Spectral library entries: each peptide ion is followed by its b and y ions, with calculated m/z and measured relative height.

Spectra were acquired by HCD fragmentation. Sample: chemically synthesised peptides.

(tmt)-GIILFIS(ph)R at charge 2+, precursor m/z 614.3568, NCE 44
175.119	37	y1
287.192	35	b1
400.276	78	b2
513.360	100	b3
626.444	99	b4
773.512	27	b5

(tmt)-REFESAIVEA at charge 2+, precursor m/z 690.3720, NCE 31
219.098	5	y2
318.166	5	y3
386.271	1	b1
439.732	4	b5++
475.251	42	b6++
515.314	2	b2
531.793	100	b7++
581.327	77	b8++
645.848	85	b9++
662.382	1	b3
791.425	3	b4
878.457	2	b5
949.494	25	b6
1062.578	35	b7
1161.646	15	b8

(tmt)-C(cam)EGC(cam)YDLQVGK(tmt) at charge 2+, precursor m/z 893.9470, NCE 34
376.276	40	y1
390.201	37	b1
433.297	100	y2
519.243	43	b2
532.366	58	y3
576.265	13	b3
660.424	29	y4
736.296	29	b4
773.508	73	y5
888.535	20	y6
899.359	16	b5
1014.386	96	b6
1051.599	11	y7
1127.470	23	b7
1211.629	4	y8
1255.528	38	b8
1268.651	16	y9
1354.597	14	b9
1397.693	6	y10
1411.618	4	b10

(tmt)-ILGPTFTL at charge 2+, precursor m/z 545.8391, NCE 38
132.102	17	y1
233.150	50	y2
343.254	40	b1
456.338	38	b2
513.360	89	b3
610.413	6	b4
711.460	100	b5
858.529	25	b6
959.576	3	b7

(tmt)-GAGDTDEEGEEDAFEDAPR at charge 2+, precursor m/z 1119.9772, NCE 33
175.119	20	y1
272.172	18	y2
287.192	11	b1
343.209	100	y3
358.229	11	b2
415.250	6	b3
458.236	14	y4
530.277	51	b4
587.278	3	y5
631.325	6	b5
734.347	4	y6
746.352	40	b6
805.384	57	y7
875.394	16	b7
920.411	9	y8
1004.437	20	b8
1049.453	7	y9
1061.458	7	b9
1178.496	2	y10
1190.501	11	b10
1235.517	17	y11
1319.544	7	b11
1364.560	7	y12
1434.571	25	b12
1493.603	18	y13
1505.608	7	b13
1608.630	3	y14
1652.676	2	b14
1709.677	14	y15
1824.704	2	y16
1881.726	3	y17
1896.746	10	b16
1952.763	1	y18
1967.783	1	b17

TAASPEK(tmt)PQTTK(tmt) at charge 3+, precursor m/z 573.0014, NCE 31
173.092	29	b2
244.129	17	b3
331.161	12	b4
376.276	4	y1
402.245	26	y5++
457.761	5	b7++
477.323	8	y2
506.287	1	b8++
570.317	1	b9++
578.371	14	y3
580.874	15	y6++
645.395	6	y7++
693.922	100	y8++
706.430	4	y4
737.438	29	y9++
772.956	39	y10++
803.482	51	y5
808.475	2	y11++
914.514	8	b7

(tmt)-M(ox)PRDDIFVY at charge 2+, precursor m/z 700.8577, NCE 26
182.081	8	y1
281.150	9	y2
373.197	11	b4++
377.206	7	b1
428.218	2	y3
430.710	34	b5++
487.252	8	b6++
560.787	33	b7++
610.321	100	b8++
745.386	3	b4
860.413	5	b5
973.497	4	b6
1024.510	15	y8
1120.566	14	b7
1219.634	3	b8

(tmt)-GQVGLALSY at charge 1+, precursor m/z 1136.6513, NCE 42
182.081	2	y1
269.113	2	y2
287.192	43	b1
415.250	96	b2
514.319	34	b3
571.340	100	b4
684.424	39	b5
755.461	14	b6

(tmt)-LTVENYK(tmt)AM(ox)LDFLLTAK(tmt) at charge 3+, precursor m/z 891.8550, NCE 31
343.254	35	b1
376.276	35	y1
444.302	12	b2
447.313	29	y2
543.370	12	b3
548.361	59	y3
653.892	35	b7++
661.445	47	y4
672.413	18	b4
689.411	29	b8++
762.928	24	b9++
774.529	24	y5
786.456	6	b5
819.470	24	b10++
863.023	6	y11++
876.984	100	b11++
921.597	76	y6
949.519	6	b6
950.518	29	b12++
1001.576	18	y13++
1007.060	59	b13++
1036.624	24	y7
1063.602	35	b14++
1066.097	18	y14++
1114.126	18	b15++
1115.631	12	y15++
1149.708	18	y8
1166.155	29	y16++
1296.744	6	y9
1367.781	6	y10